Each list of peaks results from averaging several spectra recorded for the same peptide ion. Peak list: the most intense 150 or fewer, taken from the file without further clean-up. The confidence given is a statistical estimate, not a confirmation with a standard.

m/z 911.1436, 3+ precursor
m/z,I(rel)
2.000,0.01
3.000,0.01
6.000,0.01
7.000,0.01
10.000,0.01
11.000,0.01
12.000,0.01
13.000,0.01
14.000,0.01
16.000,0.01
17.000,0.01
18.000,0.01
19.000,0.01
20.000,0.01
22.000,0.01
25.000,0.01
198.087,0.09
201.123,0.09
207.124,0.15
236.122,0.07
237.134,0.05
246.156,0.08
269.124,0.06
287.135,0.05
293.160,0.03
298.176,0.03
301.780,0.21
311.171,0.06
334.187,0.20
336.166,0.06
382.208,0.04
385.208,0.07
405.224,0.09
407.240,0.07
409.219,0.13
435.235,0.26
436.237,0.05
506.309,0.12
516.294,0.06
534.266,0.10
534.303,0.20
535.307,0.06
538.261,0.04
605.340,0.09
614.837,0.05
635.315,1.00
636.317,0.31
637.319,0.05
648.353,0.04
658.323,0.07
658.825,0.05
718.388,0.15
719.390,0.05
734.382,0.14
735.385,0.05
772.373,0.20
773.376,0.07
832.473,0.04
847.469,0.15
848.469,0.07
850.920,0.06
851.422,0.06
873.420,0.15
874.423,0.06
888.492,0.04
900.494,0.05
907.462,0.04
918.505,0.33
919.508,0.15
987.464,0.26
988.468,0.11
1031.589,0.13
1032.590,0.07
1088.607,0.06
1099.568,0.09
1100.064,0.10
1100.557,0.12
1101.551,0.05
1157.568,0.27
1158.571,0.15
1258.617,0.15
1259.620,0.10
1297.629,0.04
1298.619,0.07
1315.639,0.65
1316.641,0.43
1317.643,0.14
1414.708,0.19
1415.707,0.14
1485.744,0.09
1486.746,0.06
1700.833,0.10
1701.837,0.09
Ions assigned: y2 +AR = 246.156 | y3 +Y = 409.219 | y4 +E = 538.261 | y5 +P = 635.315 | y6 +H = 772.373 | y7 +T = 873.420 | y8 +N = 987.464 | y10 +GL = 1157.568 | y11 +T = 1258.617 | y12 +G = 1315.639 | y12^2 = 658.323 | y13 +V = 1414.708 | y14 +A = 1485.744 | y17 +GGT = 1700.833 | y17^2 = 850.920 | y18^2 +L = 907.462 | y22^2 = 1099.568 | b2 +SL = 201.123 | b3 +P = 298.176 | b4 +H = 435.235 | b5 +V = 534.303 | b6 +A = 605.340 | b7 +E = 734.382 | b8 +L = 847.469 | b9 +A = 918.505 | b10 +L = 1031.589 | b10^2 = 516.294 | b11 +G = 1088.607 | y12-18 = 1297.629 | y12-17 = 1298.619 | b9-18 = 900.494 | b13-18^2 = 614.837 | a4 = 407.240 | a5 = 506.309 | internal HV = 237.134 | internal GGTA = 287.135 | internal PHV = 334.187 | internal THP = 336.166 | internal AELA = 385.208 | internal PHVA = 405.224 | internal PHVAE = 534.266 | b4 13C = 436.237 | b5 13C = 535.307 | y5 13C = 636.317 | y5 13C2 = 637.319 | y12^2 13C = 658.825 | b7 13C = 735.385 | y6 13C = 773.376 | b8 13C = 848.469 | y17^2 13C = 851.422 | y7 13C = 874.423 | b9 13C = 919.508 | y8 13C = 988.468 | b10 13C = 1032.590 | y22^2 13C = 1100.064 | y22^2 13C2 = 1100.557 | y10 13C = 1158.571 | y11 13C = 1259.620 | y12 13C = 1316.641 | y12 13C2 = 1317.643 | y13 13C = 1415.707 | y14 13C = 1486.746 | y17 13C = 1701.837
Candidate: SLPHVAELALGGTAVGTGLNTHPEYAR
Reliability: firm, 99%
Modifications: none
Chemical formula: C120H191N35O38
Calculated mass: 2730.4089 Da
Share of listed intensity explained: 88%
Protein's organism: Escherichia coli

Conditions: The sample is from Escherichia coli. The fragments were produced by HCD.